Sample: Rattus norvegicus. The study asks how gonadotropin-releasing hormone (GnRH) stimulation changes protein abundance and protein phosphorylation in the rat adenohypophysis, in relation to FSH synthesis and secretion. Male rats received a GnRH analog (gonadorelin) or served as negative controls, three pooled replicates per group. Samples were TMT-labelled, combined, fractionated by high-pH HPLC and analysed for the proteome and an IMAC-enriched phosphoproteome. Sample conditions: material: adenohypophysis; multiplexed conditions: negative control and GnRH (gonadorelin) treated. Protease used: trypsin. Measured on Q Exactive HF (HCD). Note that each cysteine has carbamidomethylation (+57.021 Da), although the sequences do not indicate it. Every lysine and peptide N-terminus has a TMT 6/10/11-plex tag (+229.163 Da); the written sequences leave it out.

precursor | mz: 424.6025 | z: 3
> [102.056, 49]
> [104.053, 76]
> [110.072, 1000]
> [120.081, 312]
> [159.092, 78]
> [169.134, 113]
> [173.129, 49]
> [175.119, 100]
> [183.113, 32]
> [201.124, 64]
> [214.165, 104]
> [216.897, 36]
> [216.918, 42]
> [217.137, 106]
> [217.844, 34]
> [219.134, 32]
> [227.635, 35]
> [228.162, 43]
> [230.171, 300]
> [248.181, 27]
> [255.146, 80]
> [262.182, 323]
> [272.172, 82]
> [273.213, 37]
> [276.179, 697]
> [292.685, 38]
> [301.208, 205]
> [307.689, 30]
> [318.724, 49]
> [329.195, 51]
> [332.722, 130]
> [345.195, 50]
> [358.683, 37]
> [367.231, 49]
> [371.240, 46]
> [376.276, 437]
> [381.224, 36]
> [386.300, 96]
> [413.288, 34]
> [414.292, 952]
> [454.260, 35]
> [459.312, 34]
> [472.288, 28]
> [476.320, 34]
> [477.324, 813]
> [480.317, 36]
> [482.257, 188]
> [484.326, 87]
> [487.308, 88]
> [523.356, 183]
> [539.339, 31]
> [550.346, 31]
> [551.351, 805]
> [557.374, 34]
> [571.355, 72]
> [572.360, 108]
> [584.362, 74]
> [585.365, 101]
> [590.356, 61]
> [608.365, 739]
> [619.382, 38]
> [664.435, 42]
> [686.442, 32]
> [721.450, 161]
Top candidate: ALHLMTK
Probability: 0.99
Also possible: -
Modifications: only the fixed ones
Chemical formula: C52[13C]8H104N12[15N]2O13S
Theoretical neutral mass: 1270.7837 Da
Precursor error: +1.5 ppm
Matched intensity: 68%
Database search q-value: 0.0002
Protein match: Probable tRNA(His) guanylyltransferase (Thg1l, Q5M965)
Organism: Rattus norvegicus
Neutral mass: 1270.786 Da
Identified fragments:
> [102.056, 49] [?]
> [104.053, 76] [imm M]
> [110.072, 1000] [imm H]
> [120.081, 312] [?]
> [159.092, 78] [?]
> [169.134, 113] [?]
> [173.129, 49] [?]
> [175.119, 100] [?]
> [183.113, 32] [?]
> [201.124, 64] [?]
> [214.165, 104] [?]
> [216.897, 36] [?]
> [216.918, 42] [?]
> [217.137, 106] [?]
> [217.844, 34] [?]
> [219.134, 32] [?]
> [227.635, 35] [?]
> [228.162, 43] [?]
> [230.171, 300] [cleaved tag]
> [248.181, 27] [?]
> [255.146, 80] [?]
> [262.182, 323] [?]
> [272.172, 82] [?]
> [273.213, 37] [a1+]
> [276.179, 697] [b3++]
> [292.685, 38] [?]
> [301.208, 205] [b1+]
> [307.689, 30] [?]
> [318.724, 49] [?]
> [329.195, 51] [?]
> [332.722, 130] [b4++]
> [345.195, 50] [?]
> [358.683, 37] [?]
> [367.231, 49] [?]
> [371.240, 46] [?]
> [376.276, 437] [y1+]
> [381.224, 36] [?]
> [386.300, 96] [a2+]
> [413.288, 34] [?]
> [414.292, 952] [b2+]
> [454.260, 35] [?]
> [459.312, 34] [y2-H2O+]
> [472.288, 28] [?]
> [476.320, 34] [?]
> [477.324, 813] [y2+]
> [480.317, 36] [?]
> [482.257, 188] [?]
> [484.326, 87] [?]
> [487.308, 88] [?]
> [523.356, 183] [a3+]
> [539.339, 31] [?]
> [550.346, 31] [?]
> [551.351, 805] [b3+]
> [557.374, 34] [?]
> [571.355, 72] [?]
> [572.360, 108] [?]
> [584.362, 74] [?]
> [585.365, 101] [?]
> [590.356, 61] [y3-H2O+]
> [608.365, 739] [y3+]
> [619.382, 38] [?]
> [664.435, 42] [b4+]
> [686.442, 32] [?]
> [721.450, 161] [y4+]